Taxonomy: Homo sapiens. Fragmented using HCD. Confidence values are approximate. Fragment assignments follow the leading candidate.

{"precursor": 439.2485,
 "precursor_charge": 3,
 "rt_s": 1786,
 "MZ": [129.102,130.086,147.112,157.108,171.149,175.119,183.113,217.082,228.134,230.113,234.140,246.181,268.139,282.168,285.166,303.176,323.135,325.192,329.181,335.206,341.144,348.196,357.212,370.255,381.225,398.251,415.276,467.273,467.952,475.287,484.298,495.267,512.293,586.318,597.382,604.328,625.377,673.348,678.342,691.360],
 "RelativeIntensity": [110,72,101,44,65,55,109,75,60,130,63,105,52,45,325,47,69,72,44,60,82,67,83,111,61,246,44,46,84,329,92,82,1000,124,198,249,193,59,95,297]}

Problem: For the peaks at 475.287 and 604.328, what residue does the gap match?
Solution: They sit 129.041 apart, and that matches glutamate (E) (residue mass 129.043).

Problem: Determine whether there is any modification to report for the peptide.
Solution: No modifications to list.

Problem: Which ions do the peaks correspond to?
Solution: 129.10 -> y1-H2O+; 130.09 -> y1-NH3+; 147.11 -> y1+; 217.08 -> internal SE; 228.13 -> internal LN; 230.11 -> internal TQ; 246.18 -> y2+; 268.14 -> b2-NH3+; 285.17 -> b2+; 329.18 -> internal TQV; 348.20 -> b6-NH3++; 357.21 -> y3-NH3+; 370.26 -> a3+; 381.23 -> b3-NH3+; 398.25 -> b3+; 475.29 -> y4+; 484.30 -> a4+; 495.27 -> b4-NH3+; 512.29 -> b4+; 586.32 -> y5-H2O+; 597.38 -> a5+; 604.33 -> y5+; 625.38 -> b5+; 673.35 -> y6-H2O+; 691.36 -> y6+

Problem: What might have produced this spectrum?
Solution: RQLNLSETQVK
How sure: very strong, 99%

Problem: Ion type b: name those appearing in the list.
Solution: b2, b3, b4 and b5.

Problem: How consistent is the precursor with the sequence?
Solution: Expected m/z 439.2491; deviation -1.4 ppm.